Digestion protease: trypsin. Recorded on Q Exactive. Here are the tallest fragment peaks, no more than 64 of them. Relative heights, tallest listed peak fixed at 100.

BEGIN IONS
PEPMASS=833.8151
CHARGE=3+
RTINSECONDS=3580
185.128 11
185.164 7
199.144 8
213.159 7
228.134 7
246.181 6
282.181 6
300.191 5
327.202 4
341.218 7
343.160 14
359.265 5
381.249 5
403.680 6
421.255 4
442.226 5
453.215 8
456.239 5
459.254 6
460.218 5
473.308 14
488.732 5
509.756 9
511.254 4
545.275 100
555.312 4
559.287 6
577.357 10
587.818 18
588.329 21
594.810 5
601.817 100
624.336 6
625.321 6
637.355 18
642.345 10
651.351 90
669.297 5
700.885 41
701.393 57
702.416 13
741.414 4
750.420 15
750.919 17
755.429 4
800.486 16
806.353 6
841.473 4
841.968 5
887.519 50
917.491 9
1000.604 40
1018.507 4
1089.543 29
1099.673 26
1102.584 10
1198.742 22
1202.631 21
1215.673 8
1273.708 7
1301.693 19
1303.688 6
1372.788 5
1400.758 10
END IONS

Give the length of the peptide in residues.
It contains 23 residues.

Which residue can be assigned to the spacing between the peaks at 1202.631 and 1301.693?
Difference 99.062, in line with valine (V) (residue mass 99.068).

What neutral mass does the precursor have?
The m/z less the proton mass (1.00728), all multiplied by 3, is 2498.423 Da.

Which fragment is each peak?
y2 246.181, y3 359.265, y4 473.308, y5 588.329, y7 800.486, y8 887.519, y9 1000.604, y10 1099.673, y11 1198.742, b2 185.128, b4 421.255, b5 577.357, b8 917.491, b8²⁺ 459.254, b10 1089.543, b10²⁺ 545.275, b11 1202.631, b11²⁺ 601.817, b12 1301.693, b12²⁺ 651.351, b13 1400.758, b13²⁺ 700.885, b14²⁺ 750.420, b12-H2O²⁺ 642.345, b14-H2O²⁺ 741.414, b16-H2O²⁺ 841.473, b16-NH3²⁺ 841.968, a12 1273.708, int(LV-CO) 185.164, int(VV) 199.144, int(LV) 213.159, int(NL) 228.134, int(VLS-H2O) 282.181, int(VLS) 300.191, int(NLV) 327.202, int(IDN) 343.160, int(VIDN) 442.226, b13²⁺ isotope 701.393, b14²⁺ isotope 750.919

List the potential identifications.
IAVHRPQDGDLVVVLSVIDNLVK (confidence 99%)

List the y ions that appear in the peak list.
y2, y3, y4, y5, y7, y8, y9, y10 and y11.

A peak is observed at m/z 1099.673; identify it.
That's y10 at m/z 1099.673, in other words the last 10 residues (VLSVIDNLVK), charge 1+.